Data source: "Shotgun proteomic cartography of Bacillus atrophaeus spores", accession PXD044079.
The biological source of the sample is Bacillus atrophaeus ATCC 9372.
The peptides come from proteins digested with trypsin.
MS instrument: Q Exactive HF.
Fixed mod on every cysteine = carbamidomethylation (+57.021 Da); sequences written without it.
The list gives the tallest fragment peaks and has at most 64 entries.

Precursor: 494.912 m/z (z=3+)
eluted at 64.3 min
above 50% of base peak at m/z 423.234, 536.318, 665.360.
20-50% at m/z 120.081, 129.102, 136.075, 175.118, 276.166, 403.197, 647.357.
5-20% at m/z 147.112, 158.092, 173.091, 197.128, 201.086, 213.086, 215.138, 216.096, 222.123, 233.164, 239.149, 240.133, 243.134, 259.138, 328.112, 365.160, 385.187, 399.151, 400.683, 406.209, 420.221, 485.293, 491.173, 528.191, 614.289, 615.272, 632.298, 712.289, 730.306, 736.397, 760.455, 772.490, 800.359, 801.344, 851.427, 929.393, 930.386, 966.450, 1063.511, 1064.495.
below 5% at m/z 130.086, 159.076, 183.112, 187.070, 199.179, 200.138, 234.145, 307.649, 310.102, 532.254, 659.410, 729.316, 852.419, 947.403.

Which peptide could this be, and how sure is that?
* QKYPDDAELFTR [99%]

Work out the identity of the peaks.
120.081: b2-H2O++
136.075: immonium Y
158.092: y1-NH3
159.076: int(DA-CO)
173.091: int(AE-CO)
175.118: y1
187.070: int(DA)
201.086: int(AE)
213.086: int(PD)
215.138: int(EL-CO)
239.149: b2-H2O
240.133: b2-NH3
243.134: int(EL)
259.138: b4++
276.166: y2
307.649: b5-H2O++
328.112: int(PDD)
365.160: b6-H2O++
399.151: int(PDDA)
400.683: b7-H2O++
403.197: b3-NH3
406.209: y3-NH3
420.221: b3
423.234: y3
491.173: int(YPDD)
528.191: int(PDDAE)
532.254: y9++
536.318: y4
614.289: b5-H2O
615.272: b5-NH3
632.298: b5
665.360: y5
729.316: b6-H2O
730.306: b6-NH3
736.397: y6
800.359: b7-H2O
801.344: b7-NH3
851.427: y7
929.393: b8-H2O
930.386: b8-NH3
947.403: b8
966.450: y8
1063.511: y9

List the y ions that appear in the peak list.
y1, y2, y3, y4, y5, y6, y7, y8 and y9.

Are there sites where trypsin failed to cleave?
The sequence shows 1: after K2.